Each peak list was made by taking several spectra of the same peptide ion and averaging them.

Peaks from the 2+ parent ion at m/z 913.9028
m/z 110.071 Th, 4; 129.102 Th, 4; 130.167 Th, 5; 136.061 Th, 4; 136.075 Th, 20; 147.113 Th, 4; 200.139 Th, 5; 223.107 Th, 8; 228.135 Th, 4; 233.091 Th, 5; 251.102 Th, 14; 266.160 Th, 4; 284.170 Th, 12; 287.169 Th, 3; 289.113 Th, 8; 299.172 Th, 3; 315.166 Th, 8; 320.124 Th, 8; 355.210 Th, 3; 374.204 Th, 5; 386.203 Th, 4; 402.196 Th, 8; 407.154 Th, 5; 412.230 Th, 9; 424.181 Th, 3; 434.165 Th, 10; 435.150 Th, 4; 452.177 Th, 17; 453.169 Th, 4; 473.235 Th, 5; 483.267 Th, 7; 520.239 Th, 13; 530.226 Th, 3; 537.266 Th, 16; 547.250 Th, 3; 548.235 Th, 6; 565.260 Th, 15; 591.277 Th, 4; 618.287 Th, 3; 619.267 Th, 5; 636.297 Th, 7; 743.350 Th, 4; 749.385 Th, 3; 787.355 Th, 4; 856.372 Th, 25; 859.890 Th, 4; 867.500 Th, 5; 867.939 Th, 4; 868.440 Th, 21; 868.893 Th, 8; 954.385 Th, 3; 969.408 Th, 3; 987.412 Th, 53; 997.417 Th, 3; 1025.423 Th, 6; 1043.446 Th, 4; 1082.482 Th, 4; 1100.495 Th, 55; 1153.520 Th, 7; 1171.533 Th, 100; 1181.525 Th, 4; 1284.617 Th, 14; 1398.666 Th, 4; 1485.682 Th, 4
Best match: YSSNIALMC(+57.02)GSGCAGAHK
Confidence in the match: 0.99
Modifications: carbamidomethylation on C9
Calculated monoisotopic mass: 1825.7910 Da
Intensity explained: 37%
Source protein: Pyruvate dehydrogenase [ubiquinone] (poxB, P07003)
Marked peaks: 136.08 = Imm-Y, 452.18 = b4, 537.27 = a5, 565.26 = b5, 251.10 = b2, 284.17 = y2, 434.17 = b4-18, 412.23 = y4, 223.11 = a2, 315.17 = int. SNI, 289.11 = int. SSN, 402.20 = int. SSNI, 320.12 = b3-18, 483.27 = y5, 636.30 = b6, 548.24 = b5-17, 619.27 = b6-17, 233.09 = b2-18, 386.20 = int. SNIA, 266.16 = y2-18, 129.10 = y1-18, 435.15 = b4-17, 110.07 = Imm-H, 147.11 = y1, 787.36 = y9, 618.29 = b6-18, 299.17 = int. NIA, 547.25 = b5-18, 749.39 = b7, 424.18 = a4, 355.21 = y3

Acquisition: Source organism: Escherichia coli. The peptide ions were fragmented by HCD.